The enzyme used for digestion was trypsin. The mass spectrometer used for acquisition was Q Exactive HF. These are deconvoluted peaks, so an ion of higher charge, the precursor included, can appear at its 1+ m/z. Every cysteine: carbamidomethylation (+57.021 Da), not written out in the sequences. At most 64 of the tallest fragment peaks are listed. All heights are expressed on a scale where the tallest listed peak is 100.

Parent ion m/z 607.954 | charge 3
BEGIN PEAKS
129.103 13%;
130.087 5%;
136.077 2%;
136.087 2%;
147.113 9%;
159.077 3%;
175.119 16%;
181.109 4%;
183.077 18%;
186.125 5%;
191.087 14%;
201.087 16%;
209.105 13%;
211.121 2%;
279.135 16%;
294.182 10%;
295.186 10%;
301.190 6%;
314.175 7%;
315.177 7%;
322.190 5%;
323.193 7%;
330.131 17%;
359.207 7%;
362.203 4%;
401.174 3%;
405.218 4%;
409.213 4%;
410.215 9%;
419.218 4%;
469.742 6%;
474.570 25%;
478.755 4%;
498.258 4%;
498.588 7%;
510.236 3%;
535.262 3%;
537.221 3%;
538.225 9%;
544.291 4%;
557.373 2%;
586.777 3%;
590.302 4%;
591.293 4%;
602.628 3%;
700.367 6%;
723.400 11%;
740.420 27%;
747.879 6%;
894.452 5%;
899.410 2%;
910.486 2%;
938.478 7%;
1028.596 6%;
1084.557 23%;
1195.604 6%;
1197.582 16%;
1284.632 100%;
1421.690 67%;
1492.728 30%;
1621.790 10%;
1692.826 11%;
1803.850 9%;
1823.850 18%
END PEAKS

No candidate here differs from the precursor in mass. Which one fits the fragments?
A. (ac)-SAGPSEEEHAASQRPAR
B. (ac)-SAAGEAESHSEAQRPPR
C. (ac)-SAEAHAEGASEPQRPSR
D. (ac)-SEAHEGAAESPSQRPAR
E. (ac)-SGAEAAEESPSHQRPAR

The answer is C.

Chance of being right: 0.99
What each peak is:
y1	175.119
y3	359.207
y5^2+	322.190
y6	740.420
y8^2+	478.755
y10	1084.557
y12	1284.632
y13	1421.690
y14	1492.728
y15	1621.790
y16	1692.826
b2	201.087
b3	330.131
b4	401.174
b5	538.225
y6-17	723.400
y6-17^2+	362.203
y8-18	938.478
y8-18^2+	469.742
y11-18	1195.604
b2-18	183.077
a5	510.236
internal AS	159.077
internal AH-28	181.109
internal AH	209.105